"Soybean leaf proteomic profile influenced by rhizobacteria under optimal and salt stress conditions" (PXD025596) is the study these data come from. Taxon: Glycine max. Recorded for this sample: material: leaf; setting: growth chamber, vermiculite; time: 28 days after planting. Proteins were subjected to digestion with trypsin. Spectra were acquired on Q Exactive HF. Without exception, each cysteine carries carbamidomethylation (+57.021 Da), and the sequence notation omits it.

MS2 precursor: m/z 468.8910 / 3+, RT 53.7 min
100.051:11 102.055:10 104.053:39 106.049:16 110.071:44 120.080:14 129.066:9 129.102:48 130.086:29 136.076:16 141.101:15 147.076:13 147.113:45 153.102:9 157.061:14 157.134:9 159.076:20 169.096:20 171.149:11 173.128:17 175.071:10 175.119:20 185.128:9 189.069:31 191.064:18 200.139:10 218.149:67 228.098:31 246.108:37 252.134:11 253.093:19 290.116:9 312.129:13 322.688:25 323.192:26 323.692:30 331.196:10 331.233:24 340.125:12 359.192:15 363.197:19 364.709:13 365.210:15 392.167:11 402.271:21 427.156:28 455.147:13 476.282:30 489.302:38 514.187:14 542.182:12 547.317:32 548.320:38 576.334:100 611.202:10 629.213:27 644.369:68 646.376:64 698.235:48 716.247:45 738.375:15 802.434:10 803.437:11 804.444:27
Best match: SSHDSDSLSSAIAK (prob. 0.99)
Modifications: none
Chemical formula: C56H93N17O25
Theoretical neutral mass: 1403.6529 Da
Mass error: -1.2 ppm
Bond coverage: 12 of 13
Measured neutral mass: 1403.651 Da
Fragment annotation: y1 = 147.113, y2 = 218.149, y3 = 331.233, y4 = 402.271, y5 = 489.302, y6 = 576.334, b2 = 175.071, b3 = 312.129, b4 = 427.156, b5 = 514.187, b6 = 629.213, b7 = 716.247, y1-H2O = 129.102, y1-NH3 = 130.086, y2-H2O = 200.139, b2-H2O = 157.061, b6-H2O = 611.202, b7-H2O = 698.235, a2 = 147.076, SSA-H2O internal = 228.098, SSA internal = 246.108, SHD internal = 340.125, LSSA internal = 359.192, HDSD internal = 455.147, H immonium = 110.071